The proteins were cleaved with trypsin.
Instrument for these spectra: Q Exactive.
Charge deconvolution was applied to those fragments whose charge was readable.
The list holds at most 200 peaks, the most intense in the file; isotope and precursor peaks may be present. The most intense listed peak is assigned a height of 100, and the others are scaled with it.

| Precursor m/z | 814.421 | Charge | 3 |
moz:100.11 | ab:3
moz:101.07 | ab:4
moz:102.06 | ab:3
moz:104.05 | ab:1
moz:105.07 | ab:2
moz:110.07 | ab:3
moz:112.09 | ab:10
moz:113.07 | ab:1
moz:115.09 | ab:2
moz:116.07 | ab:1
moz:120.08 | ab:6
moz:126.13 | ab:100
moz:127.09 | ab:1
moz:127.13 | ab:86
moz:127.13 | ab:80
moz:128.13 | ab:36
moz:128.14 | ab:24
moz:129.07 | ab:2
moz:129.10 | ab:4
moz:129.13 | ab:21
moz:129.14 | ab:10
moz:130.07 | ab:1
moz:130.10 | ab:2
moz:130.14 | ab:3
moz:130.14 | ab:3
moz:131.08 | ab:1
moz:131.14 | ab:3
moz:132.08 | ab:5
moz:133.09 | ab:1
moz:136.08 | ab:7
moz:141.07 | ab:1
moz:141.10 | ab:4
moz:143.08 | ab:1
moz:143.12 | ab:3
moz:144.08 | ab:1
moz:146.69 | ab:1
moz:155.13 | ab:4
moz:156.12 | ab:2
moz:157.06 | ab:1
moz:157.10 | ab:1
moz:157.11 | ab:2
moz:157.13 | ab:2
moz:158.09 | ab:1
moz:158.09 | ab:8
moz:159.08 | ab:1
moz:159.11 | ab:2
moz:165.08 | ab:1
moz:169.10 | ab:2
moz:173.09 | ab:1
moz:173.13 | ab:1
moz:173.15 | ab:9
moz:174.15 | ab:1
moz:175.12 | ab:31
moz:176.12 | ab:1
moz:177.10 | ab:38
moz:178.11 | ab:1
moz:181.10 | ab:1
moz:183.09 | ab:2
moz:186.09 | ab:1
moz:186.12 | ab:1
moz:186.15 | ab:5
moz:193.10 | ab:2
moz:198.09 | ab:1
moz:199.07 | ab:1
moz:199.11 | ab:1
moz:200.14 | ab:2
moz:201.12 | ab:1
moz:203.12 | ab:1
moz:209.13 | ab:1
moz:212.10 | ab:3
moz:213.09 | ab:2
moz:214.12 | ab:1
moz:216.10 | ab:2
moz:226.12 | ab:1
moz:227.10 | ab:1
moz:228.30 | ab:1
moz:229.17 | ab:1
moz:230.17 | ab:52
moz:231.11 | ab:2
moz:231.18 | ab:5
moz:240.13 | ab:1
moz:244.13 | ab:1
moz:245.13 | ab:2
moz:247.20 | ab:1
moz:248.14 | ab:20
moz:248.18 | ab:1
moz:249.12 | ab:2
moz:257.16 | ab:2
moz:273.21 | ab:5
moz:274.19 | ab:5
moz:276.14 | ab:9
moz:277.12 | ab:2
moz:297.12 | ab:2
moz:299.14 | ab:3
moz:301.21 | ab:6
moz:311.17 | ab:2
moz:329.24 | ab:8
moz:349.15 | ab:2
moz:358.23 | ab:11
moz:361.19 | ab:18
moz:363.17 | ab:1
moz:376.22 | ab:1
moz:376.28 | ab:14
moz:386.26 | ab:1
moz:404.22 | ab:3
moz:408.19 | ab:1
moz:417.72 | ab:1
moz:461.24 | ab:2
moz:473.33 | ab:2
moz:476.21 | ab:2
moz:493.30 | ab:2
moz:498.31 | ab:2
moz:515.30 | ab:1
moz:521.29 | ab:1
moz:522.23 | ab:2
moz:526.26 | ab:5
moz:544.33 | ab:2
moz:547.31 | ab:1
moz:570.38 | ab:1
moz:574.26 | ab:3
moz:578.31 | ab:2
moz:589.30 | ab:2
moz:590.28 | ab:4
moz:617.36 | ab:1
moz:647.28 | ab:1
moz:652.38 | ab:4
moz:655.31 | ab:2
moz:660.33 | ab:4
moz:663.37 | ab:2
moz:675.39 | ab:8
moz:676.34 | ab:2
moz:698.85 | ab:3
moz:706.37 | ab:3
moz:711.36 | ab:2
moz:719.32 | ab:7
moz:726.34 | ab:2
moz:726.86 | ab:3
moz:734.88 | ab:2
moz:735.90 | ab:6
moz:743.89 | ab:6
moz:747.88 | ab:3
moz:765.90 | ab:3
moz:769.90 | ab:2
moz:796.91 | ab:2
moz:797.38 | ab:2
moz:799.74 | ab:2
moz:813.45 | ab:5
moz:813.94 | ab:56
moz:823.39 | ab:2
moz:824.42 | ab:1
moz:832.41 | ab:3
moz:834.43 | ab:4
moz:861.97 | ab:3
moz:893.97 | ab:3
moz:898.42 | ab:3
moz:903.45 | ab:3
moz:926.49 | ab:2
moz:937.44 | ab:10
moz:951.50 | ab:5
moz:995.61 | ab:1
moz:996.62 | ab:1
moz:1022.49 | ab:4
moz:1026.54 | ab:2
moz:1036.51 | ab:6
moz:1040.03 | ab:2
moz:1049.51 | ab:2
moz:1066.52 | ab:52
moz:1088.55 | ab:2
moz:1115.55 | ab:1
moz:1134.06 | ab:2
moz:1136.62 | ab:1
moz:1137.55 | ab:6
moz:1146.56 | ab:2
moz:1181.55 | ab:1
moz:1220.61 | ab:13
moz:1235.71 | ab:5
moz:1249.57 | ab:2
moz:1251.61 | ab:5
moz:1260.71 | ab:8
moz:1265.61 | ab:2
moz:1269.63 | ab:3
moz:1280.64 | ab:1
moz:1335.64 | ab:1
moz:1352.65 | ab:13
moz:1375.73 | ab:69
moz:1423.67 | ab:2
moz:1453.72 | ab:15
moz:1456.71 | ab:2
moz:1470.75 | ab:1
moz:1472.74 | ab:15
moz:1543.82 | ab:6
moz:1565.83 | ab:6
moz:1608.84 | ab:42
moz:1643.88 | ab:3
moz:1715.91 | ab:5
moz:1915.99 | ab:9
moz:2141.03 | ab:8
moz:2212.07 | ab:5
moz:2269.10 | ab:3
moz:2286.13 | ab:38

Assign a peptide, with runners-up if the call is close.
{"(tmt)-AC(cam)EEIAK(tmt)DPATAAEYTSR": "99%"}

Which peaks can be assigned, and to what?
102.06: imm E
112.09: imm R-NH3
126.13: reporter
127.13: reporter
127.13: reporter
128.13: reporter
128.14: reporter
129.13: reporter
129.14: reporter
130.14: reporter
130.14: reporter
131.14: reporter
136.08: imm Y
157.11: y1-H2O
158.09: y1-NH3
175.12: y1
176.12: y1 13C
226.12: int. ATA-H2O
230.17: whole tag
231.18: whole tag 13C
244.13: int. ATA
245.13: y2-NH3
273.21: a1
301.21: b1
461.24: b2
526.26: y4
544.33: int. AK(tmt)D
590.28: b3
655.31: y5
719.32: b4
726.34: y6
769.90: y12(2+)
796.91: y13-NH3(2+)
797.38: y7
832.41: b5
861.97: y14(2+)
893.97: b13(2+)
898.42: y8
903.45: b6
926.49: y15(2+)
1040.03: b15(2+)
1066.52: y10
1134.06: b17(2+)
1181.55: y11
1260.71: b7
1375.73: b8
1543.82: b10
1715.91: b12
1915.99: b14
2141.03: y17

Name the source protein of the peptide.
Malic enzyme (NADP) (maeB, Q0KCX7), residues 62 to 79.